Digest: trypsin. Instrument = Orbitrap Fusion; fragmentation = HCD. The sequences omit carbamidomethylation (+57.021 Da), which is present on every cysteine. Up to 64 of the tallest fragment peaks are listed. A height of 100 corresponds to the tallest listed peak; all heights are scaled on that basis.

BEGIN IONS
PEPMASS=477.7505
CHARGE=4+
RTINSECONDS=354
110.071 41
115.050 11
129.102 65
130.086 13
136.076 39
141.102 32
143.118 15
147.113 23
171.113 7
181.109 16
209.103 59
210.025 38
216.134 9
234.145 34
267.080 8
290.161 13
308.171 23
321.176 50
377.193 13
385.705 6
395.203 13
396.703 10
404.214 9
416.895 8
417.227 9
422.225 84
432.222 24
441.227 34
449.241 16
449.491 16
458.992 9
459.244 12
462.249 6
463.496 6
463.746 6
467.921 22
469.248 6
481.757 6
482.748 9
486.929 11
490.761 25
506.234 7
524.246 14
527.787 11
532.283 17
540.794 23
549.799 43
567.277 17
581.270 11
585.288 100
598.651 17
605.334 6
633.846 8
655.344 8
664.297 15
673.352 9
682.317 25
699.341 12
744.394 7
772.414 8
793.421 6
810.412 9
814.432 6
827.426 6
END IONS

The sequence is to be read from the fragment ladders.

Given a precursor m/z of 477.7505 and a charge of 4+, the neutral mass equals 1906.973 Da.

y series read C-terminus first; origin at water plus a proton (19.018):
y1 147.113: +128.095 = K
y2 234.145: +87.032 = S
y3 321.176: +87.031 = S
y4 422.225: +101.049 = T
y5 585.288: +163.063 = Y
y? 827.426: +242.138 = a mass that would fit E + L/I, or K + N
Step from the last y ion to MH+: 1080.55 = a gap, not read here

b series, reading in from the N-terminus, initial value a proton (1.007):
b2 209.103: +208.096 = a mass that would fit A + H
b3 308.171: +99.068 = V
b4 395.203: +87.032 = S
b5 524.246: +129.043 = E
b6 581.270: +57.024 = G
b7 682.317: +101.047 = T
b8 810.412: +128.095 = K

The complement of y 827.426 lies 271.15 from b 810.412: a gap, not read here

Result: {208.096}VSEGTK{271.15}{242.138}YTSSK, incomplete where a mass is shown.

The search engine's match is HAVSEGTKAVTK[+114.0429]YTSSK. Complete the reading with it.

HA accounts for the 208.096 gap (calc. 208.096).
AVT accounts for the 271.15 gap (calc. 271.153).
K[+114.0429] accounts for the 242.138 gap (calc. 242.138).
The peptide's calculated mass is 1906.975 Da.

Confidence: near certain, 99%
Ion assignments:
* 110.07 = Imm-H
* 129.10 = y1-H2O
* 130.09 = y1-NH3
* 136.08 = Imm-Y
* 143.12 = int. AV-CO
* 147.11 = y1
* 171.11 = int. AV
* 181.11 = a2
* 209.10 = b2
* 216.13 = y2-H2O
* 234.15 = y2
* 290.16 = b3-H2O
* 308.17 = b3
* 321.18 = y3
* 377.19 = b4-H2O
* 395.20 = b4
* 396.70 = b8-H2O^2+
* 404.21 = y4-H2O
* 422.23 = y4
* 432.22 = b9-H2O^2+
* 441.23 = b9^2+
* 462.25 = y12^3+
* 481.76 = b10-H2O^2+
* 490.76 = b10^2+
* 506.23 = b5-H2O
* 524.25 = b5
* 532.28 = b11-H2O^2+
* 567.28 = y5-H2O
* 581.27 = b6
* 585.29 = y5
* 682.32 = b7
* 810.41 = b8
* 827.43 = y6